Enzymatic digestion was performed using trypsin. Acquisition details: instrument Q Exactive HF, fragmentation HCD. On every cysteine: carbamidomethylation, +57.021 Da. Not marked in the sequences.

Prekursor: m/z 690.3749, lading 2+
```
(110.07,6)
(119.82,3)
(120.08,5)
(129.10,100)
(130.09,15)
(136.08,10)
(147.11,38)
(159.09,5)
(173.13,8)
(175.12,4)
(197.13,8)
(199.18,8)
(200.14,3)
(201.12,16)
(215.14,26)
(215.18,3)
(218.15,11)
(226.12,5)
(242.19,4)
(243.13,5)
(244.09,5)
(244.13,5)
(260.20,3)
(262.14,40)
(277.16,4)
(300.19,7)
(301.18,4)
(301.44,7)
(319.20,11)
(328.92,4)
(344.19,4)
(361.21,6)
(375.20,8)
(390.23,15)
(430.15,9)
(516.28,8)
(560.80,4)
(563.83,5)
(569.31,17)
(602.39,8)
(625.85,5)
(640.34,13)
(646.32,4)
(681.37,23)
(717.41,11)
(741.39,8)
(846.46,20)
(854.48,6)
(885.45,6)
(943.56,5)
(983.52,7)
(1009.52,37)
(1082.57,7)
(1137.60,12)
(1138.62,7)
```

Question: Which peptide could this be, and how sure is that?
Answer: EIKYEDLVATAK
Confidence: 0.99
Other possibilities: none in contention

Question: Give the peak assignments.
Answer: 129.10 [y1-18], 130.09 [y1-17], 136.08 [immonium Y], 147.11 [y1], 200.14 [y2-18], 201.12 [y2-17], 215.14 [a2], 218.15 [y2], 226.12 [ATA-18 internal], 242.19 [IK internal], 243.13 [b2], 244.13 [ATA internal], 301.18 [y3-18], 319.20 [y3], 390.23 [y4], 516.28 [b4-18], 560.80 [y10-17^2], 569.31 [y10^2], 602.39 [y6], 625.85 [y11^2], 646.32 [b5-17], 681.37 [parent-18^2], 717.41 [y7], 846.46 [y8], 1009.52 [y9], 1137.60 [y10]

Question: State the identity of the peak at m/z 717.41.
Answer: m/z 717.41 is labelled y7, which refers to the last 7 residues (DLVATAK), charge 1+.